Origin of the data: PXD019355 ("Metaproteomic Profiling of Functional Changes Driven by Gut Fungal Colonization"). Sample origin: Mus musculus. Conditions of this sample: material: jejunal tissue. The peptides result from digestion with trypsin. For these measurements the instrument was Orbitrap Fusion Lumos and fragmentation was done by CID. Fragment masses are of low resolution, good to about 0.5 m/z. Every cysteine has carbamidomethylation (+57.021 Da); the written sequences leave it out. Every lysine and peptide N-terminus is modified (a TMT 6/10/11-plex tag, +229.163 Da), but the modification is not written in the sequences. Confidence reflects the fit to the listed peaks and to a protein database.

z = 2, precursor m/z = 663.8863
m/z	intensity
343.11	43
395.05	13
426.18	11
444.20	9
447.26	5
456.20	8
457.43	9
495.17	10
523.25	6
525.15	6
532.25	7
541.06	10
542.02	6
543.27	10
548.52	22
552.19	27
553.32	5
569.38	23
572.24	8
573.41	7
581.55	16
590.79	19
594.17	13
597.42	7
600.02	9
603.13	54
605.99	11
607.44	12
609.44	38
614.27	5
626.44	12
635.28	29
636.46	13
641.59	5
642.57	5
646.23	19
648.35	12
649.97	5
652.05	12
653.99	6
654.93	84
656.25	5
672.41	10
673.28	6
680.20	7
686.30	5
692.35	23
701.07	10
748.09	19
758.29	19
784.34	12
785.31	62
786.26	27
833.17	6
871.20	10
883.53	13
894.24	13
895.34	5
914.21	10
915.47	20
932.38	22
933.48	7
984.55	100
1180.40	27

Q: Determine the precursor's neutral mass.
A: Mass (neutral) 1325.758 Da, computed as (m/z − 1.00728) × 2.

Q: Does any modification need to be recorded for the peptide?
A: The answer is no.

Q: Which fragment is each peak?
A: 343.11 y3 +PVQ, 444.20 y4 +T, 758.29 y7 +GPC, 456.20 b2 +LL, 569.38 b3 +L, 626.44 b4 +G, 883.53 b6 +PC, 426.18 y4-H2O, 984.55 y9 or b7, 654.93 p-H2O++

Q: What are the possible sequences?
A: LLLGPCTPVQ
How sure: 99%

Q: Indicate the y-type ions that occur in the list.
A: y3, y4 and y7.

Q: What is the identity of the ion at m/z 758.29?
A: The peak at m/z 758.29 is assigned to y7, which represents the last 7 residues (GPCTPVQ), charge 1+.

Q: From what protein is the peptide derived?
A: Flavin-containing monooxygenase 5 (Fmo5, P97872), residues 463 to 472.